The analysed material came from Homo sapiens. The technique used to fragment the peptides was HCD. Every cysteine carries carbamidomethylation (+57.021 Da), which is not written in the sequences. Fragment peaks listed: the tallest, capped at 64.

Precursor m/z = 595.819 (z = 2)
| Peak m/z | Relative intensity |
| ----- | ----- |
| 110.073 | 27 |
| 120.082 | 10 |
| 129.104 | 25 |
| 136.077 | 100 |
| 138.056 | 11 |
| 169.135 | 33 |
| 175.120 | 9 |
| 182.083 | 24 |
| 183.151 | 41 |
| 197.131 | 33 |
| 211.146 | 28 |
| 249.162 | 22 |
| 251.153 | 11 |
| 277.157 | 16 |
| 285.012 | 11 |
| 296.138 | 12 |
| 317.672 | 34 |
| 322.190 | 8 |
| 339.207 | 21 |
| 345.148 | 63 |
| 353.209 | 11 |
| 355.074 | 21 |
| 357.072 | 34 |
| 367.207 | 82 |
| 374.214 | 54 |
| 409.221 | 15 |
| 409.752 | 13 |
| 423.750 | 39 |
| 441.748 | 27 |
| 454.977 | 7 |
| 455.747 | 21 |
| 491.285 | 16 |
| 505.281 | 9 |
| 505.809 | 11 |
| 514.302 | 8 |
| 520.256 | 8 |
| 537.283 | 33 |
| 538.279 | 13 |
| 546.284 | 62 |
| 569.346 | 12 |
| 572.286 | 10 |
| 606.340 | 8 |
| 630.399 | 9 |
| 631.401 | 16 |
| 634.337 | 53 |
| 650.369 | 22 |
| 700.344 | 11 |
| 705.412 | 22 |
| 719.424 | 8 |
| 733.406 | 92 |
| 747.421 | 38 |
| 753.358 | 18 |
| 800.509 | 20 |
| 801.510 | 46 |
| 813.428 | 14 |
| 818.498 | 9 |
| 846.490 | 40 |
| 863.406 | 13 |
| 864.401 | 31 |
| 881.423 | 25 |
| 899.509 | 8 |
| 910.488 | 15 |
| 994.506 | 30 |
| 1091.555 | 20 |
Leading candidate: VPLQSAHLYY [0.99]
Modifications: none
Elemental formula: C57H83N13O15
Calculated mass: 1189.6132 Da
Intensity explained: 64%
Bonds covered: 7 of 9
Source protein: Prolyl 3-hydroxylase 1 (P3H1, Q32P28)
Neutral mass: 1189.623 Da
Ion assignments: 182.083 = y1, 345.148 = y2, 753.358 = y6, 881.423 = y7, 994.506 = y8, 1091.555 = y9, 546.284 = y9²⁺, 197.131 = b2, 733.406 = b7, 367.207 = b7²⁺, 846.490 = b8, 423.750 = b8²⁺, 505.281 = b9²⁺, 863.406 = y7-H2O, 864.401 = y7-NH3, 537.283 = y9-H2O²⁺, 169.135 = a2, 705.412 = a7, 818.498 = a8, 183.151 = internal-PL-CO, 211.146 = internal-PL, 249.162 = internal-LY-CO, 251.153 = internal-HL, 277.157 = internal-LY, 296.138 = internal-SAH, 322.190 = internal-AHL, 339.207 = internal-PLQ, 409.221 = internal-SAHL, 634.337 = internal-PLQSAH, 110.073 = Imm-H, 136.077 = Imm-Y